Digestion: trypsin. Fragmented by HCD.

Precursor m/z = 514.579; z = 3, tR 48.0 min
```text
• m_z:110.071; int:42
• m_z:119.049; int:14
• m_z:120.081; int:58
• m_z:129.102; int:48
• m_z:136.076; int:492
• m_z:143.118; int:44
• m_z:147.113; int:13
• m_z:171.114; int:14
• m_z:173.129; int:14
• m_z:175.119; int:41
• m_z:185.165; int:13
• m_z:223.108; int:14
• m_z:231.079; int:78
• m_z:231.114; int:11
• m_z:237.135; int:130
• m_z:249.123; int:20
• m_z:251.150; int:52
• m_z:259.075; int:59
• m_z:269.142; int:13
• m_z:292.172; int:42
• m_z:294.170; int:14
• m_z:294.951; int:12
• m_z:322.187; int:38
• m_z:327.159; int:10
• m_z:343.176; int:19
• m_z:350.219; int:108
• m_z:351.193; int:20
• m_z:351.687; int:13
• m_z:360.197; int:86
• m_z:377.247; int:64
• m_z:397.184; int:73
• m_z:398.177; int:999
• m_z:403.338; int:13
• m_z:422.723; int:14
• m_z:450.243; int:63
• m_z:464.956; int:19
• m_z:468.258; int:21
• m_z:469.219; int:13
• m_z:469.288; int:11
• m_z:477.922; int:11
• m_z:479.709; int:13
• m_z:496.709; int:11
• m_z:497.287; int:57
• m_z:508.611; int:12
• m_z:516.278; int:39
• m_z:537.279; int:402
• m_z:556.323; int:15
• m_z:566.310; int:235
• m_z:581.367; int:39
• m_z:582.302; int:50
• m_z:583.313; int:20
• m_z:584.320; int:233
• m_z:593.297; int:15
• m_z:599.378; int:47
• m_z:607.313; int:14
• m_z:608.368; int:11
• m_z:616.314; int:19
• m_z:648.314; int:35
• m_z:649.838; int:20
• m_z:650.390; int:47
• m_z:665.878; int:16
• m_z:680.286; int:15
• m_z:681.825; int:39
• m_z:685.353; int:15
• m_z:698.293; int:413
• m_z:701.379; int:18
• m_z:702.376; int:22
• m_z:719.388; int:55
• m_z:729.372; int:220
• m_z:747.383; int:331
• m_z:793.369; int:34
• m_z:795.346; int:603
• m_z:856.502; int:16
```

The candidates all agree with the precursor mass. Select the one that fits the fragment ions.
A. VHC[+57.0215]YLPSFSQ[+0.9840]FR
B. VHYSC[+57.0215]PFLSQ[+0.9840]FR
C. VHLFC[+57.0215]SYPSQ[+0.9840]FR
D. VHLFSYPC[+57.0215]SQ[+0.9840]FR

Answer: D (VHLFSYPC[+57.0215]SQ[+0.9840]FR).

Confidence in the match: 99%
Fragment matches:
110.071 → imm(H)
120.081 → imm(F)
136.076 → imm(Y)
175.119 → y1
237.135 → b2
251.150 → HL internal
322.187 → y2
350.219 → b3
398.177 → y6(2+)
422.723 → b7(2+)
479.709 → y7(2+)
497.287 → b4
556.323 → a5
566.310 → b5-H2O
584.320 → b5
680.286 → y5-H2O
698.293 → y5
719.388 → a6
729.372 → b6-H2O
747.383 → b6
795.346 → y6